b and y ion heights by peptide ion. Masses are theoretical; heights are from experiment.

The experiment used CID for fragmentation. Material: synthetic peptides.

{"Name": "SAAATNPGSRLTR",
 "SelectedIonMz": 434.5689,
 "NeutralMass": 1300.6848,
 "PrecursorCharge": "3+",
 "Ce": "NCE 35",
 "mz_array": [159.076, 175.119, 195.129, 230.114, 273.180, 276.167, 301.151, 345.206, 393.733, 402.198, 450.754, 457.228, 501.278, 516.241, 536.797, 545.352, 564.294, 572.315, 607.834, 613.294, 632.384, 670.315, 689.405],
 "intensity_array": [88, 2, 1, 55, 7, 1, 39, 1, 23, 12, 43, 1, 152, 4, 257, 3, 16, 999, 8, 11, 1, 1, 1],
 "ion": ["b(2)", "y(1)", "y(3)^2", "b(3)", "y(4)^2", "y(2)", "b(4)", "y(6)^2", "y(7)^2", "b(5)", "y(8)^2", "b(10)^2", "y(9)^2", "b(6)", "y(10)^2", "y(4)", "b(12)^2", "y(11)^2", "y(12)^2", "b(7)", "y(5)", "b(8)", "y(6)"]}

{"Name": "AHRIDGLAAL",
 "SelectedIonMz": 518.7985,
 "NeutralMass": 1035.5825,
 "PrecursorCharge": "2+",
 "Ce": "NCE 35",
 "mz_array": [203.139, 209.103, 274.176, 297.161, 325.672, 365.204, 382.214, 387.260, 417.733, 444.282, 453.251, 478.288, 483.280, 559.309, 593.315, 650.337, 672.393, 763.421, 828.494, 834.458, 905.495, 965.553],
 "intensity_array": [34, 12, 16, 1, 1, 12, 26, 27, 333, 71, 999, 17, 14, 3, 33, 5, 6, 70, 22, 80, 46, 1],
 "ion": ["y(2)", "b(2)", "y(3)", "b(5)^2", "b(6)^2", "b(3)", "b(7)^2", "y(4)", "b(8)^2", "y(5)", "b(9)^2", "b(4)", "y(9)^2", "y(6)", "b(5)", "b(6)", "y(7)", "b(7)", "y(8)", "b(8)", "b(9)", "y(9)"]}

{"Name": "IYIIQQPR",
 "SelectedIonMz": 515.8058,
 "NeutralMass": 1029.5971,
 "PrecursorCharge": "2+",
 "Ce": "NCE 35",
 "mz_array": [175.119, 264.648, 272.172, 277.155, 321.190, 377.732, 390.239, 400.230, 459.264, 503.323, 528.289, 631.381, 641.373, 754.457, 759.440, 856.493, 917.520],
 "intensity_array": [9, 1, 138, 469, 2, 112, 266, 185, 69, 149, 371, 105, 514, 999, 122, 2, 42],
 "ion": ["y(1)", "y(4)^2", "y(2)", "b(2)", "y(5)^2", "y(6)^2", "b(3)", "y(3)", "y(7)^2", "b(4)", "y(4)", "b(5)", "y(5)", "y(6)", "b(6)", "b(7)", "y(7)"]}

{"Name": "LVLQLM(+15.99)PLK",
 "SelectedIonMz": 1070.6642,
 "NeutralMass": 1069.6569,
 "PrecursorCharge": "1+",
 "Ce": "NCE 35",
 "mz_array": [326.244, 357.250, 454.302, 504.285, 567.386, 617.369, 714.422, 745.428, 811.475, 858.512, 924.559, 957.580],
 "intensity_array": [47, 568, 250, 456, 394, 516, 999, 221, 125, 592, 286, 11],
 "ion": ["b(3)", "y(3)", "b(4)", "y(4)", "b(5)", "y(5)", "b(6)", "y(6)", "b(7)", "y(7)", "b(8)", "y(8)"]}

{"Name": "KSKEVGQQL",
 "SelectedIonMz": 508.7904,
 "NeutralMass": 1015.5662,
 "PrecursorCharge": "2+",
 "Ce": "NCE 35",
 "mz_array": [216.134, 260.160, 315.184, 344.229, 379.214, 388.219, 401.227, 443.243, 444.743, 445.241, 473.272, 544.309, 572.340, 629.362, 673.352, 757.420, 801.446, 885.479, 888.479],
 "intensity_array": [107, 354, 98, 94, 156, 383, 10, 999, 135, 168, 233, 257, 502, 100, 102, 462, 119, 104, 667],
 "ion": ["b(2)", "y(2)", "b(6)^2", "b(3)", "b(7)^2", "y(3)", "y(7)^2", "b(8)^2", "y(8)^2", "y(4)", "b(4)", "y(5)", "b(5)", "b(6)", "y(6)", "b(7)", "y(7)", "b(8)", "y(8)"]}

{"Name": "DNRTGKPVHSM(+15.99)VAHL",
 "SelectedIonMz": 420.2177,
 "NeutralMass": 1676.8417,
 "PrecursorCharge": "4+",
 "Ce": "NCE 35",
 "mz_array": [132.102, 135.084, 193.593, 220.137, 230.077, 244.117, 269.161, 272.627, 290.159, 293.655, 303.825, 336.176, 337.171, 340.198, 364.856, 385.201, 386.178, 405.700, 413.868, 431.564, 434.735, 439.266, 446.891, 455.234, 470.570, 483.598, 487.226, 503.265, 503.761, 521.612, 544.247, 546.781, 567.808, 586.302, 596.319, 620.299, 646.843, 669.833, 672.342, 673.334, 705.351, 769.395, 773.881, 810.393, 868.464, 1006.514],
 "intensity_array": [41, 1, 2, 1, 12, 4, 37, 2, 3, 10, 5, 171, 137, 30, 76, 19, 41, 91, 999, 22, 31, 81, 72, 18, 38, 40, 31, 181, 536, 32, 98, 5, 10, 26, 11, 18, 3, 34, 33, 94, 226, 1, 1, 13, 5, 1],
 "ion": ["y(1)", "y(2)^2", "b(3)^2", "y(4)^2", "b(2)", "b(4)^2", "y(2)", "b(5)^2", "b(8)^3", "y(5)^2", "y(8)^3", "y(9)^3", "y(6)^2", "y(3)", "b(10)^3", "b(7)^2", "b(3)", "y(7)^2", "b(11)^3", "y(12)^3", "b(8)^2", "y(4)", "b(12)^3", "y(8)^2", "b(13)^3", "y(13)^3", "b(4)", "b(9)^2", "y(9)^2", "y(14)^3", "b(5)", "b(10)^2", "y(10)^2", "y(5)", "y(11)^2", "b(11)^2", "y(12)^2", "b(12)^2", "b(6)", "y(6)", "b(13)^2", "b(7)", "b(14)^2", "y(7)", "b(8)", "y(9)"]}

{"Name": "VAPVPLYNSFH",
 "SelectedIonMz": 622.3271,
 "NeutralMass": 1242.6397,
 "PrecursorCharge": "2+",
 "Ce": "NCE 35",
 "mz_array": [268.166, 303.145, 367.234, 390.177, 439.214, 464.287, 488.748, 504.220, 537.274, 572.793, 577.371, 667.283, 740.434, 780.367, 854.477, 877.420, 941.509, 976.489, 1073.542, 1088.578, 1144.579],
 "intensity_array": [30, 2, 80, 14, 66, 4, 5, 13, 999, 49, 14, 17, 10, 8, 12, 581, 2, 12, 65, 10, 1],
 "ion": ["b(3)", "y(2)", "b(4)", "y(3)", "y(7)^2", "b(5)", "y(8)^2", "y(4)", "y(9)^2", "y(10)^2", "b(6)", "y(5)", "b(7)", "y(6)", "b(8)", "y(7)", "b(9)", "y(8)", "y(9)", "b(10)", "y(10)"]}

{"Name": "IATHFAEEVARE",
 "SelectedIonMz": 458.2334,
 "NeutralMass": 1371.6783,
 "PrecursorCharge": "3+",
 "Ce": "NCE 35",
 "mz_array": [148.060, 185.128, 188.103, 212.121, 237.637, 285.655, 286.176, 302.158, 304.162, 321.174, 366.680, 375.199, 385.695, 402.198, 423.235, 450.217, 474.267, 499.751, 535.269, 544.262, 570.303, 594.786, 603.310, 613.320, 630.304, 641.341, 732.352, 770.383, 803.389, 899.426, 950.458, 1087.517],
 "intensity_array": [81, 171, 4, 9, 138, 24, 43, 33, 165, 59, 44, 999, 422, 28, 57, 229, 595, 380, 58, 68, 45, 786, 457, 358, 681, 122, 147, 174, 46, 257, 40, 1],
 "ion": ["y(1)", "b(2)", "y(3)^2", "b(4)^2", "y(4)^2", "b(5)^2", "b(3)", "y(5)^2", "y(2)", "b(6)^2", "y(6)^2", "y(3)", "b(7)^2", "y(7)^2", "b(4)", "b(8)^2", "y(4)", "b(9)^2", "b(10)^2", "y(9)^2", "b(5)", "y(10)^2", "y(5)", "b(11)^2", "y(11)^2", "b(6)", "y(6)", "b(7)", "y(7)", "b(8)", "y(8)", "y(9)"]}

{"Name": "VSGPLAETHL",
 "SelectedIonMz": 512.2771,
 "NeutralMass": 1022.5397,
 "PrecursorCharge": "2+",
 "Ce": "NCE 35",
 "mz_array": [187.108, 244.129, 269.161, 341.182, 342.190, 370.208, 390.716, 419.227, 446.730, 454.266, 462.743, 499.251, 525.303, 570.288, 654.346, 683.372, 755.393, 780.425, 837.446, 892.452, 924.479],
 "intensity_array": [126, 16, 43, 35, 19, 122, 391, 999, 418, 102, 174, 348, 81, 317, 58, 73, 6, 217, 599, 161, 196],
 "ion": ["b(2)", "b(3)", "y(2)", "b(4)", "y(6)^2", "y(3)", "y(7)^2", "y(8)^2", "b(9)^2", "b(5)", "y(9)^2", "y(4)", "b(6)", "y(5)", "b(7)", "y(6)", "b(8)", "y(7)", "y(8)", "b(9)", "y(9)"]}

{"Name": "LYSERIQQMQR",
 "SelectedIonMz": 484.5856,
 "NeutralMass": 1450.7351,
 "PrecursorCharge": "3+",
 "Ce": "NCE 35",
 "mz_array": [152.092, 175.119, 277.155, 281.642, 303.178, 325.169, 345.671, 364.187, 381.711, 402.213, 434.218, 445.740, 480.264, 493.229, 509.769, 544.785, 562.277, 575.290, 588.301, 639.319, 669.833, 690.335, 762.414, 803.419, 890.473, 959.520, 1018.532, 1149.572],
 "intensity_array": [1, 4, 97, 2, 4, 2, 2, 6, 4, 3, 16, 12, 3, 1, 4, 16, 16, 4, 999, 3, 116, 7, 2, 3, 1, 1, 1, 1],
 "ion": ["y(2)^2", "y(1)", "b(2)", "y(4)^2", "y(2)", "b(5)^2", "y(5)^2", "b(3)", "b(6)^2", "y(6)^2", "y(3)", "b(7)^2", "y(7)^2", "b(4)", "b(8)^2", "y(8)^2", "y(4)", "b(9)^2", "y(9)^2", "b(10)^2", "y(10)^2", "y(5)", "b(6)", "y(6)", "b(7)", "y(7)", "b(8)", "b(9)"]}